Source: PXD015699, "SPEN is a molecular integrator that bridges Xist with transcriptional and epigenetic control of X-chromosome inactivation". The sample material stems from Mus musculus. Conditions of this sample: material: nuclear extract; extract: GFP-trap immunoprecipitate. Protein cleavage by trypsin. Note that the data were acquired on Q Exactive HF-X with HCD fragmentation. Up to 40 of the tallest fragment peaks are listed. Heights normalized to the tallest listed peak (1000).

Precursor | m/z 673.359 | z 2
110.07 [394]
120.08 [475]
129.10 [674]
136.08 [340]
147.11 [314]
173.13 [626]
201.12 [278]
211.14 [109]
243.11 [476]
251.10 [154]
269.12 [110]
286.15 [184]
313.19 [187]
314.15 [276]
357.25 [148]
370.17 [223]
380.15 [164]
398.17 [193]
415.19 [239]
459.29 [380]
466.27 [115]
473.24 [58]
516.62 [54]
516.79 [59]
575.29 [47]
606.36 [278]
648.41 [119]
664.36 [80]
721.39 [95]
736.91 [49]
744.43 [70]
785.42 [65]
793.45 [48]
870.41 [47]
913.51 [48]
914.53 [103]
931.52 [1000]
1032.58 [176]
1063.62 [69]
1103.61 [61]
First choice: GANATPLDFPSKK (99%)
Modified residues: none | Calculated monoisotopic mass: 1344.7038 Da | Matched intensity: 64% | Bonds covered: 7 of 12 | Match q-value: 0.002 | Precursor neutral mass: 1344.703 Da | Order not shown by the fragments: G1-N3, P6-L7, P10-K12
Peak annotations: 147.11 is y1 | 459.29 is y4 | 606.36 is y5 | 721.39 is y6 | 931.52 is y8 | 466.27 is y8(2+) | 1032.58 is y9 | 516.79 is y9(2+) | 1103.61 is y10 | 243.11 is b3 | 314.15 is b4 | 415.19 is b5 | 129.10 is y1-18 | 913.51 is y8-18 | 398.17 is b5-17 | 870.41 is b9-17 | 286.15 is a4 | 664.36 is precursor-18(2+) | 211.14 is PL internal | 313.19 is PSK internal | 473.24 is PLDF internal | 120.08 is imm. F